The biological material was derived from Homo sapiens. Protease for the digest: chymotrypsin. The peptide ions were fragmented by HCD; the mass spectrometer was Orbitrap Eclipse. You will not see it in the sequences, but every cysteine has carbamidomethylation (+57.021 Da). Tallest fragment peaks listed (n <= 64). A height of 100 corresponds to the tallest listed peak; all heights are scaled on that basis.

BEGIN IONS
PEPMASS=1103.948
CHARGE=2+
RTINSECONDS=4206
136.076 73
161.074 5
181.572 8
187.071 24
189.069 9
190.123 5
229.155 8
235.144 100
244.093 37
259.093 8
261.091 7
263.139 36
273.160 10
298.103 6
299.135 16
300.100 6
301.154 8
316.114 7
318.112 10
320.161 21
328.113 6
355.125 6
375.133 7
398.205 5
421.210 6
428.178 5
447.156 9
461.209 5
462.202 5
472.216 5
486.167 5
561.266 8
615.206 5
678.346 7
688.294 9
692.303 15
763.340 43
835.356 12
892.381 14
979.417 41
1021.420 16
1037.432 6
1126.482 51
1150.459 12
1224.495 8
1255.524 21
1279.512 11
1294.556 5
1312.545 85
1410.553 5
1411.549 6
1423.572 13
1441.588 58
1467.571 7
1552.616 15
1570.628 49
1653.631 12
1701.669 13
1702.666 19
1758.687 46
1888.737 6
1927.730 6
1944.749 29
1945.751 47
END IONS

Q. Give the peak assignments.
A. y6 at 692.303, y7 at 763.340, y8 at 892.381, y9 at 979.417, y10 at 1126.482, y11 at 1255.524, y12 at 1312.545, y13 at 1441.588, y14 at 1570.628, y15 at 1701.669, y16 at 1758.687, y18 at 1944.749, b2 at 263.139, b3 at 320.161, y13-H2O at 1423.572, y14-H2O at 1552.616, y18-NH3 at 1927.730, a2 at 235.144, GM-CO internal at 161.074, GE internal at 187.071, GM internal at 189.069, GEG internal at 244.093, EE internal at 259.093, ME internal at 261.091, EEG-H2O internal at 298.103, EGM-H2O internal at 300.100, EEG internal at 316.114, EGM internal at 318.112, GEGM internal at 375.133, EGME internal at 447.156, ARED internal at 472.216, imm(Y) at 136.076, y15 13C at 1702.666, y18 13C at 1945.751

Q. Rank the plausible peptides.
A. YVGEGMEEGEFSEAREDMAA
ID confidence: confident
Other contenders: none close

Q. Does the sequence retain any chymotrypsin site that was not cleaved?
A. Missed cleavage count: 2; located after Y1 and F11.

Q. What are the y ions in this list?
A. y6, y7, y8, y9, y10, y11, y12, y13, y14, y15, y16 and y18.

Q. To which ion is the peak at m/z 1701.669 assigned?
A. Peak at m/z 1701.669, assigned y15: the last 15 residues (MEEGEFSEAREDMAA), charge 1+.

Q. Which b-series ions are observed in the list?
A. b2 and b3.